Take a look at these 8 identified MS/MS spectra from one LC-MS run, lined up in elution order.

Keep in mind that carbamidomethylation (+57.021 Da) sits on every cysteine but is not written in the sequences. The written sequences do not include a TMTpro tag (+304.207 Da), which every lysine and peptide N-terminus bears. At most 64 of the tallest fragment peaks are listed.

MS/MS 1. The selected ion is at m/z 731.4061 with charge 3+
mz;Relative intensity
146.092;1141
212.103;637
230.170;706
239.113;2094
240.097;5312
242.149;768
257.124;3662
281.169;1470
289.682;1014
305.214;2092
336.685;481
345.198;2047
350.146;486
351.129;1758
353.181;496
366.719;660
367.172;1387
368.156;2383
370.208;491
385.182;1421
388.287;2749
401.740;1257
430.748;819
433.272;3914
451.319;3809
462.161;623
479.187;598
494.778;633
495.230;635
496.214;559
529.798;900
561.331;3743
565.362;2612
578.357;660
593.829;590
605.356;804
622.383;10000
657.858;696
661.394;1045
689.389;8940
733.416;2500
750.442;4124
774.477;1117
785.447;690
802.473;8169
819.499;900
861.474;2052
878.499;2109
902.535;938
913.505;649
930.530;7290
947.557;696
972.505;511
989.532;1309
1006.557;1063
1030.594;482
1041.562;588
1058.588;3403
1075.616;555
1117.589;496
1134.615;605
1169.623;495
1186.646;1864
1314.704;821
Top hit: QQQLQQQQQQGNK
Estimated confidence: very strong
Intensity explained: 70% | Protein: Microtubule cross-linking factor 3 (MTCL3, Q5TF21)
Peak assignments: internal QL (242.15) | internal QQ (257.12) | whole tag (305.21) | internal QQL (370.21) | internal QQQ (385.18) | b(1)+ (433.27) | y(1)+ (451.32) | b(2)+ (561.33) | y(2)+ (565.36) | y(3)-NH3+ (605.36) | y(3)+ (622.38) | a(3)+ (661.39) | b(3)+ (689.39) | y(4)-NH3+ (733.42) | y(4)+ (750.44) | a(4)+ (774.48) | b(4)-NH3+ (785.45) | b(4)+ (802.47) | y(5)-NH3+ (861.47) | y(5)+ (878.50) | a(5)+ (902.54) | b(5)-NH3+ (913.51) | b(5)+ (930.53) | y(6)-NH3+ (989.53) | y(6)+ (1006.56) | a(6)+ (1030.59) | b(6)-NH3+ (1041.56) | b(6)+ (1058.59) | y(7)-NH3+ (1117.59) | y(7)+ (1134.62) | b(7)-NH3+ (1169.62) | b(7)+ (1186.65) | b(8)+ (1314.70)

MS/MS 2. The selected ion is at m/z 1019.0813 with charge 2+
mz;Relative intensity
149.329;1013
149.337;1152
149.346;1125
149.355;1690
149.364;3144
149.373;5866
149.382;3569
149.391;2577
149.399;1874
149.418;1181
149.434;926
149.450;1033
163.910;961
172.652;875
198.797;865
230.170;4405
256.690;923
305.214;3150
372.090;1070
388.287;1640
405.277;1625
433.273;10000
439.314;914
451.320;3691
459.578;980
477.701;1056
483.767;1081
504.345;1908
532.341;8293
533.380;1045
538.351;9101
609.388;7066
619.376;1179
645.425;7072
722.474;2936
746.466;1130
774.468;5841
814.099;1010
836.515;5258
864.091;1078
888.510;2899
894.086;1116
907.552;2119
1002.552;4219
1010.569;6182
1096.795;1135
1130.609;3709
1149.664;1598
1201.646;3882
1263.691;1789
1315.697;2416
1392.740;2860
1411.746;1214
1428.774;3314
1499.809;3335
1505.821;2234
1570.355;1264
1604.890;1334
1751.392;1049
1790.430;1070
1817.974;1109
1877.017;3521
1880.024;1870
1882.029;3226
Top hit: QVLENNQANLASK
Estimated confidence: very strong
Intensity explained: 64% | Protein: Zinc finger E-box-binding homeobox 1 (ZEB1, P37275)
Peak assignments: whole tag (305.21) | a(1)+ (405.28) | b(1)+ (433.27) | y(1)+ (451.32) | a(2)+ (504.35) | b(2)+ (532.34) | y(2)+ (538.35) | y(3)+ (609.39) | b(3)+ (645.43) | y(4)+ (722.47) | b(4)+ (774.47) | y(5)+ (836.52) | b(5)+ (888.51) | y(6)+ (907.55) | b(6)+ (1002.55) | prec-NH3++ (1010.57) | b(7)+ (1130.61) | y(8)+ (1149.66) | b(8)+ (1201.65) | y(9)+ (1263.69) | b(9)+ (1315.70) | y(10)+ (1392.74) | b(10)-NH3+ (1411.75) | b(10)+ (1428.77) | b(11)+ (1499.81) | y(11)+ (1505.82) | y(12)+ (1604.89)

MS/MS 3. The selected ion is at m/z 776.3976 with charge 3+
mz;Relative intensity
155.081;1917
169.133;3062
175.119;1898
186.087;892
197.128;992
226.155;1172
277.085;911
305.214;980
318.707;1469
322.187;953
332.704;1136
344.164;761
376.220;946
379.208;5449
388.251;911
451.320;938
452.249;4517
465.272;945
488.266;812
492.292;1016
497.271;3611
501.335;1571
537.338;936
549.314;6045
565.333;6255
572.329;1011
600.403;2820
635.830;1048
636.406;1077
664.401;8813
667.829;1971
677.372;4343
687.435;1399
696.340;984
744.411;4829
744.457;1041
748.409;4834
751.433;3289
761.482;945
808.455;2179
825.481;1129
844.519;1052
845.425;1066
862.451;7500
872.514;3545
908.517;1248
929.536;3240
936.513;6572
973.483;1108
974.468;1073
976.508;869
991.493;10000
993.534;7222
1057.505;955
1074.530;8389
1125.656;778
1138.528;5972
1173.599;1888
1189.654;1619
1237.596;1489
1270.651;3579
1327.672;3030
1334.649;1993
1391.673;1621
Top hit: M(+15.99)LVSGQGPVM(+15.99)ENAQGLGFR
Estimated confidence: very strong
Intensity explained: 87% | Protein: Haloacid dehalogenase-like hydrolase domain-containing 5 (HDHD5, Q9BXW7)
Peak assignments: internal GP (155.08) | internal PV-CO (169.13) | y(1)+ (175.12) | internal GQ (186.09) | internal PV (197.13) | internal M(+15.99)E (277.09) | whole tag (305.21) | y(2)+ (322.19) | internal PVM(+15.99) (344.16) | y(3)+ (379.21) | b(1)+ (452.25) | y(4)+ (492.29) | b(2)-CH4SO+ (501.34) | a(2)+ (537.34) | y(5)+ (549.31) | b(2)+ (565.33) | b(3)-CH4SO+ (600.40) | y(12)-CH4SO++ (635.83) | a(3)+ (636.41) | b(3)+ (664.40) | y(12)++ (667.83) | y(6)+ (677.37) | b(4)-CH4SO+ (687.44) | y(13)++ (696.34) | b(5)-CH4SO+ (744.46) | y(7)+ (748.41) | b(4)+ (751.43) | b(5)+ (808.46) | y(8)-NH3+ (845.43) | y(8)+ (862.45) | b(6)-CH4SO+ (872.51) | a(6)+ (908.52) | b(7)-CH4SO+ (929.54) | b(6)+ (936.51) | y(9)-H2O+ (973.48) | y(9)-NH3+ (974.47) | b(7)-NH3+ (976.51) | y(9)+ (991.49) | b(7)+ (993.53) | y(10)-CH4SO+ (1074.53) | b(9)-CH4SO+ (1125.66) | y(10)+ (1138.53) | y(11)-CH4SO+ (1173.60) | b(9)+ (1189.65) | y(11)+ (1237.60) | y(12)-CH4SO+ (1270.65) | y(13)-CH4SO+ (1327.67) | y(12)+ (1334.65) | y(13)+ (1391.67)

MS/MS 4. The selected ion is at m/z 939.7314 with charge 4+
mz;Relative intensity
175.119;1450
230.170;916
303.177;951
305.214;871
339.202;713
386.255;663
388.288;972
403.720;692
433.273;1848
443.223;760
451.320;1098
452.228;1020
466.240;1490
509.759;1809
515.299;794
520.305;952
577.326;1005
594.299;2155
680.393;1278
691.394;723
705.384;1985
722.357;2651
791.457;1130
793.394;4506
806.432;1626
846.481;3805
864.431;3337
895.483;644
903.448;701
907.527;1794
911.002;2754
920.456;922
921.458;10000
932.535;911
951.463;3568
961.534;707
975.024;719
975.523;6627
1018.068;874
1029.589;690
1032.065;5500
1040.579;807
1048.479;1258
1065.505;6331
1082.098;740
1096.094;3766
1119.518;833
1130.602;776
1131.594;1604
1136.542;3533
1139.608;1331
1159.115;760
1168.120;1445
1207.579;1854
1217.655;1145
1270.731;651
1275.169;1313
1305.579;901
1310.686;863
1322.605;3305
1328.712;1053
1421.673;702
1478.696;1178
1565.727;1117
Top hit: QSGQTDPLQKEELQSGVDAANSAAQQYQR
Estimated confidence: very strong
Intensity explained: 82% | Protein: Ras GTPase-activating-like protein IQGAP1 (IQGAP1, P46940)
Peak assignments: y(1)+ (175.12) | y(2)+ (303.18) | whole tag (305.21) | internal PLQ (339.20) | b(1)+ (433.27) | y(3)+ (466.24) | b(2)+ (520.31) | b(3)+ (577.33) | y(4)+ (594.30) | internal KEE (691.39) | b(4)+ (705.38) | y(5)+ (722.36) | y(6)+ (793.39) | b(5)+ (806.43) | b(10)++ (846.48) | y(7)+ (864.43) | b(6)-H2O+ (903.45) | b(11)++ (911.00) | b(6)+ (921.46) | y(8)+ (951.46) | b(12)++ (975.52) | internal PLQKEE (1029.59) | b(13)++ (1032.07) | y(9)-NH3+ (1048.48) | y(9)+ (1065.51) | b(14)++ (1096.09) | y(10)-NH3+ (1119.52) | b(15)-H2O++ (1130.60) | b(8)+ (1131.59) | y(10)+ (1136.54) | b(15)++ (1139.61) | b(16)-H2O++ (1159.12) | b(16)++ (1168.12) | y(11)+ (1207.58) | b(17)++ (1217.66) | b(18)++ (1275.17) | y(12)-NH3+ (1305.58) | b(19)++ (1310.69) | y(12)+ (1322.61) | y(13)+ (1421.67) | y(14)+ (1478.70) | y(15)+ (1565.73)

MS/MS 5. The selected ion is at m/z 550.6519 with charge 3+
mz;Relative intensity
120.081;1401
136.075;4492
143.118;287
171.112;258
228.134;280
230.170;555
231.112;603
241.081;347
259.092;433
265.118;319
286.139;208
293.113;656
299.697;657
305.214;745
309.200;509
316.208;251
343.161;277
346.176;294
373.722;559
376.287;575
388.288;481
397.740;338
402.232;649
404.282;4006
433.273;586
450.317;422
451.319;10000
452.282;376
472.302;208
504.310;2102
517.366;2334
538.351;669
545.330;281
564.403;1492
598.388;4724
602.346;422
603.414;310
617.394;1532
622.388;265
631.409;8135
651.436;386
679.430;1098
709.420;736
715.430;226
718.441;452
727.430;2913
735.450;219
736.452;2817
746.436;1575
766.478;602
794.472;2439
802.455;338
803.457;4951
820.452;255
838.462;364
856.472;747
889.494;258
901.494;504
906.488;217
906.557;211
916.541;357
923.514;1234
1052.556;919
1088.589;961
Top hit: VINYEEFK
Estimated confidence: very strong
Intensity explained: 64% | Protein: Tubulin polymerization-promoting protein family member 3 (TPPP3, Q9BW30)
Peak assignments: imm(F) (120.08) | imm(Y) (136.08) | internal IN (228.13) | internal EE-H2O (241.08) | internal EE (259.09) | internal YE-CO (265.12) | internal YE (293.11) | y(2)++ (299.70) | whole tag (305.21) | a(1)+ (376.29) | b(1)+ (404.28) | y(1)+ (451.32) | b(2)+ (517.37) | y(2)+ (598.39) | a(3)+ (603.41) | b(3)+ (631.41) | y(3)-H2O+ (709.42) | y(3)+ (727.43) | a(4)+ (766.48) | b(4)+ (794.47) | y(4)-H2O+ (838.46) | y(4)+ (856.47) | b(5)-NH3+ (906.49) | b(5)+ (923.51) | b(6)+ (1052.56)

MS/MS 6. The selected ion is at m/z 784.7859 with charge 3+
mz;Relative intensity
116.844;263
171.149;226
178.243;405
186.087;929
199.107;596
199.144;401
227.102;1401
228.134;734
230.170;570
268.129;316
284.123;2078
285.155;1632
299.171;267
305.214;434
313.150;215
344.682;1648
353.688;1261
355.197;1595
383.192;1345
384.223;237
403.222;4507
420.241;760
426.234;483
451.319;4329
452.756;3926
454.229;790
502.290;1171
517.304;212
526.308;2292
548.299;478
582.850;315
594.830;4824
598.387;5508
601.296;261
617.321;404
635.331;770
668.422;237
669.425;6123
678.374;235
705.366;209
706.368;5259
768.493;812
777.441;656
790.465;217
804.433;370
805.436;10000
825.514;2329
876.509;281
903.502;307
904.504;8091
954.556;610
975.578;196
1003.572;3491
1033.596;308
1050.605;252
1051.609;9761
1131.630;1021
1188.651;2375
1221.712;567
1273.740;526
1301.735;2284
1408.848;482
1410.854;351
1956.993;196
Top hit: DQSAVVVQGLPEGVAFK
Estimated confidence: very strong
Intensity explained: 77% | Protein: General transcription factor II-I (GTF2I, P78347)
Peak assignments: internal VV-CO (171.15) | internal QG (186.09) | internal PE-CO (199.11) | internal VV (199.14) | internal PE (227.10) | internal VQ (228.13) | internal PEG (284.12) | internal VQG (285.16) | internal QGL (299.17) | whole tag (305.21) | internal PEGV (383.19) | internal VVQG (384.22) | b(1)+ (420.24) | y(1)+ (451.32) | internal PEGVA (454.23) | y(7)-H2O++ (517.30) | y(7)++ (526.31) | b(2)+ (548.30) | y(8)++ (582.85) | y(2)+ (598.39) | internal PEGVAF (601.30) | b(3)-H2O+ (617.32) | b(3)+ (635.33) | y(3)+ (669.43) | a(4)+ (678.37) | b(4)+ (706.37) | y(4)+ (768.49) | a(5)+ (777.44) | b(5)+ (805.44) | y(5)+ (825.51) | a(6)+ (876.51) | b(6)+ (904.50) | y(6)+ (954.56) | a(7)+ (975.58) | b(7)+ (1003.57) | y(7)-H2O+ (1033.60) | y(7)+ (1051.61) | b(8)+ (1131.63) | b(9)+ (1188.65) | y(9)+ (1221.71) | a(10)+ (1273.74) | b(10)+ (1301.74)

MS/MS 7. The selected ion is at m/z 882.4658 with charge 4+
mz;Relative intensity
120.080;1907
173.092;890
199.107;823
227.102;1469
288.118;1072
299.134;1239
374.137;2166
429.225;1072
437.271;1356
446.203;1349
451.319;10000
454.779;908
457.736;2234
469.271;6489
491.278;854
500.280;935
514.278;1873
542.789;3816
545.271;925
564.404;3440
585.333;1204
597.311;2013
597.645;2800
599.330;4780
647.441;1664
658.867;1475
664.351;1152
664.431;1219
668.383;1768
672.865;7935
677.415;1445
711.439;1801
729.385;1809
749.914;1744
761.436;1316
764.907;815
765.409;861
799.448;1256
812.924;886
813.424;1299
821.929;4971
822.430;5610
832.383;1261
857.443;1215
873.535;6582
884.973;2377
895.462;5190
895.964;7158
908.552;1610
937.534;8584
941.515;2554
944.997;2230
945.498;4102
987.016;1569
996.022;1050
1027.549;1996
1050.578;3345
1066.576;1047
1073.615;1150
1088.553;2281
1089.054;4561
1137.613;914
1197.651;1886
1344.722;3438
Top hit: GETHQGIGLFPSNFVTADLTAEPEM(+15.99)IK
Estimated confidence: very strong
Intensity explained: 81% | Protein: Signal transducing adapter molecule 1 (STAM, Q92783)
Peak assignments: imm(F) (120.08) | internal TA (173.09) | internal EP-CO (199.11) | internal EP (227.10) | internal TAD (288.12) | internal PSN (299.13) | internal PEM(+15.99) (374.14) | b(5)++ (429.23) | y(5)-CH4SO++ (437.27) | internal FPSN (446.20) | y(1)+ (451.32) | b(6)++ (457.74) | y(5)++ (469.27) | b(2)+ (491.28) | b(7)++ (514.28) | b(8)++ (542.79) | internal PSNFV (545.27) | y(2)+ (564.40) | b(9)++ (599.33) | y(3)-CH4SO+ (647.44) | b(10)-NH3++ (664.35) | b(10)++ (672.87) | y(3)+ (711.44) | b(4)+ (729.39) | b(12)++ (764.91) | b(12)++ isotope (765.41) | b(13)-H2O++ (812.92) | b(13)-H2O++ isotope (813.42) | b(13)++ (821.93) | b(13)++ isotope (822.43) | b(5)+ (857.44) | y(5)-CH4SO+ (873.54) | b(14)++ (895.46) | b(14)++ isotope (895.96) | y(5)+ (937.53) | b(15)++ (945.00) | b(15)++ isotope (945.50) | b(16)-NH3++ (987.02) | b(7)+ (1027.55) | y(6)+ (1066.58) | y(7)-CH4SO+ (1073.62) | b(18)++ (1088.55) | b(18)++ isotope (1089.05) | y(7)+ (1137.61) | b(9)+ (1197.65) | b(10)+ (1344.72)

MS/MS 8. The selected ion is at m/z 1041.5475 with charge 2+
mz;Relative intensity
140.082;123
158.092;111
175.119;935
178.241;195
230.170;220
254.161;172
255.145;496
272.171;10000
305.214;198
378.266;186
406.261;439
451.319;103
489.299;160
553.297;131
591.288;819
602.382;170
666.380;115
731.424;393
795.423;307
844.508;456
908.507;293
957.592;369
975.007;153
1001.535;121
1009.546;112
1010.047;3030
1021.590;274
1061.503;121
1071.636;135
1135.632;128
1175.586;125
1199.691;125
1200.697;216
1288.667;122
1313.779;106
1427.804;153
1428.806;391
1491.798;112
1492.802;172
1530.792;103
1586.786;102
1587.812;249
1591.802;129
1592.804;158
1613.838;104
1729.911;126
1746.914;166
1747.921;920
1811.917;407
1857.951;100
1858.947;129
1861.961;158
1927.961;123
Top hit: TM(+15.99)LELINQLDGFDPR
Estimated confidence: very strong
Intensity explained: 69% | Protein: 26S proteasome regulatory subunit 7 (PSMC2, P35998)
Peak assignments: y(1)-NH3+ (158.09) | y(1)+ (175.12) | y(2)-H2O+ (254.16) | y(2)-NH3+ (255.15) | y(2)+ (272.17) | whole tag (305.21) | a(1)+ (378.27) | b(1)+ (406.26) | b(2)-CH4SO+ (489.30) | b(2)+ (553.30) | y(5)+ (591.29) | b(3)-CH4SO+ (602.38) | b(3)+ (666.38) | b(4)-CH4SO+ (731.42) | b(4)+ (795.42) | b(5)-CH4SO+ (844.51) | b(5)+ (908.51) | b(6)-CH4SO+ (957.59) | prec-CH4SO++ (1009.55) | b(6)+ (1021.59) | y(9)+ (1061.50) | b(7)-CH4SO+ (1071.64) | b(7)+ (1135.63) | b(8)-CH4SO+ (1199.69) | b(10)-CH4SO+ (1427.80) | b(10)+ (1491.80) | b(10)+ isotope (1492.80) | b(13)-CH4SO+ (1746.91)

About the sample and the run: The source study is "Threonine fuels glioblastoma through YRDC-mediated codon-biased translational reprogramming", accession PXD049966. The sample originates from Homo sapiens. Conditions of this sample: strain: GSC456; material: glioblastoma stem cells; health: glioblastoma; fraction: 04. Cleaved with trypsin. Fragmentation: HCD; instrument: Orbitrap Fusion Lumos.